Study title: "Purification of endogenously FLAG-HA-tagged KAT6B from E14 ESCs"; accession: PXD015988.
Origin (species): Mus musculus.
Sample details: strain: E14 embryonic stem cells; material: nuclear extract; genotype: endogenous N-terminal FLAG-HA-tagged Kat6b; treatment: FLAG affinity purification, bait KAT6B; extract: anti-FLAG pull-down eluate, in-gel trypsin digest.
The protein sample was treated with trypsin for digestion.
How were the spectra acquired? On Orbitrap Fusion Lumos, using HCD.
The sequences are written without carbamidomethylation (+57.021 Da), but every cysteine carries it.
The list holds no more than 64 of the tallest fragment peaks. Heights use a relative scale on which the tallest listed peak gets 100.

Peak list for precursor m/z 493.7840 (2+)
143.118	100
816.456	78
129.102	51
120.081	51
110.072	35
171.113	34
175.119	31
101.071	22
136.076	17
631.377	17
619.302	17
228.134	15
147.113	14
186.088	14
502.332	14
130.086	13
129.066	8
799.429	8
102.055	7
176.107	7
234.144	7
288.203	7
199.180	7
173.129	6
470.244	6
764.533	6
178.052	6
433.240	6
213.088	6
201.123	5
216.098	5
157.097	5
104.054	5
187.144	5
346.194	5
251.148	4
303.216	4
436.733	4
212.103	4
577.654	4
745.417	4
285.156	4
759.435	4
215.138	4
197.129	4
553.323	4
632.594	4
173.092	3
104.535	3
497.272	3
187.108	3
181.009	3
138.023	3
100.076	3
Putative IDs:
#1 AVGQETLLR (0.99)
Elemental formula: C42H75N13O14
Theoretical neutral mass: 985.5556 Da
Error: -2.2 ppm
Explained intensity: 60%
Backbone bonds with an ion: 6 of 8
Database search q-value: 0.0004
Neutral mass: 985.553 Da
Residues the ladder does not order: A1-V2, T6-L7
Marked peaks:
ion	m/z
imm(Q)	101.071
imm(E)	102.055
internal VG-CO	129.102
a2	143.118
internal VG	157.097
b2	171.113
y1	175.119
internal GQ	186.088
internal TL-CO	187.144
internal TL-H2O	197.129
internal TL	215.138
b3	228.134
internal VGQ	285.156
y2	288.203
y4	502.332
y5	631.377
y6	759.435
y7-NH3	799.429
y7	816.456